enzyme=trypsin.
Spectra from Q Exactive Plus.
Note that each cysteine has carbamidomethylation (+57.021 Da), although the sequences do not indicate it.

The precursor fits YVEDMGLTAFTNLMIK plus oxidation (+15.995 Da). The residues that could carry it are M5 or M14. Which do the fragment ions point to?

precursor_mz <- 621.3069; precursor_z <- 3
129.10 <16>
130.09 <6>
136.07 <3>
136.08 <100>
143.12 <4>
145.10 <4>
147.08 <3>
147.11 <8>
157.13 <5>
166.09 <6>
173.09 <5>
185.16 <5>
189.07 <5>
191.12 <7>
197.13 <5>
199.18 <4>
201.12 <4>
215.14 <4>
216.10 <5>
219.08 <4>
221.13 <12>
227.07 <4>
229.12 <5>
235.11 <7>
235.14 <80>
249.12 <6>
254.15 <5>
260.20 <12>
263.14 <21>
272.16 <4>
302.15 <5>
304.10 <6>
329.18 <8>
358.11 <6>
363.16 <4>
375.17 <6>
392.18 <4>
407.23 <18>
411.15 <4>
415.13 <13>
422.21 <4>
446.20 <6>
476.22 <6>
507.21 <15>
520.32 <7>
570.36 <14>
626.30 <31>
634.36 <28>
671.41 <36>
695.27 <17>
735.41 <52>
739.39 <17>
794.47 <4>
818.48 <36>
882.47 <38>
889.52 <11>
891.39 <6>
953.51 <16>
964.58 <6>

Placement on M14 fits y5 at 634.36, y6 at 735.41 and y7 at 882.47; placement on M5 does not. M14 is the site: YVEDMGLTAFTNLM(+15.99)IK.

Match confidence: 99%
Fragment matches:
y1-H2O 129.10
y1-NH3 130.09
imm(Y) 136.08
internal-TA-CO 145.10
y1 147.11
internal-TA 173.09
internal-MG 189.07
internal-LT-H2O 197.13
internal-VE-CO 201.12
internal-LT 215.14
internal-TN 216.10
internal-FT-CO 221.13
internal-VE 229.12
a2 235.14
internal-FT 249.12
internal-GLT-H2O 254.15
y2 260.20
b2 263.14
internal-GLT 272.16
internal-MGL 302.15
internal-DMG 304.10
internal-TNL 329.18
internal-FTN 363.16
internal-NLM(+15.99) 375.17
b3 392.18
y3 407.23
internal-TNLM(+15.99) 476.22
b4 507.21
y4 520.32
y5-CH4SO 570.36
y5 634.36
y6-CH4SO 671.41
b6 695.27
y6 735.41
y7-CH4SO 818.48
y7 882.47
y8-CH4SO 889.52
b8-H2O 891.39
y8 953.51